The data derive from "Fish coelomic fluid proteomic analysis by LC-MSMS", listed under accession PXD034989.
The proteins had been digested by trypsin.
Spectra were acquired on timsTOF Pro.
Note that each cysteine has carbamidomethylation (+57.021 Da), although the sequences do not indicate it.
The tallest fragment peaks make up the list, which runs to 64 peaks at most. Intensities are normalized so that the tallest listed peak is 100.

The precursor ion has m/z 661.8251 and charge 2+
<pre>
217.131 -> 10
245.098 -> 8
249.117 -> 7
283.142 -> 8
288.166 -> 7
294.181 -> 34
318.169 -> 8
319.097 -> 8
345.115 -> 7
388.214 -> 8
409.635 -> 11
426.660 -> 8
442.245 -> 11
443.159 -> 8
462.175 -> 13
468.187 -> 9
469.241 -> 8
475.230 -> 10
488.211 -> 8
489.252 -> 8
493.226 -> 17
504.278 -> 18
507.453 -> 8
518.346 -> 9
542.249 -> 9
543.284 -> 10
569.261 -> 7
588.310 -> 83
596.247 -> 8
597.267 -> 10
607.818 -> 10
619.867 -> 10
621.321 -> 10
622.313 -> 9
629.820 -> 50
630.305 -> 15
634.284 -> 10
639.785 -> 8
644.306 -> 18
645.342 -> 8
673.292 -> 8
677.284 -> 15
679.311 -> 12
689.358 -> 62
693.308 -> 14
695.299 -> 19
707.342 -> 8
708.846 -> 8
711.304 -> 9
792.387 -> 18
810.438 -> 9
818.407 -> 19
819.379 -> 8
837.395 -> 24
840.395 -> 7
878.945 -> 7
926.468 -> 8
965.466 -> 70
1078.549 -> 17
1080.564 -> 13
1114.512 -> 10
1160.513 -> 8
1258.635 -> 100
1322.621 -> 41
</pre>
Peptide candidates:
1. M(ox)PLFETPTGWK (prob. 99%)
Elemental formula: C62H91N13O17S
Error: -1.5 ppm
Explained intensity: 34%
Precursor neutral mass: 1321.636 Da
Assignments: 245.10 is b2 | 294.18 is b3-CH4SO | 588.31 is y5 | 629.82 is precursor-CH4SO 2+ | 634.28 is b5 | 689.36 is y6 | 818.41 is y7 | 965.47 is y8 | 1078.55 is y9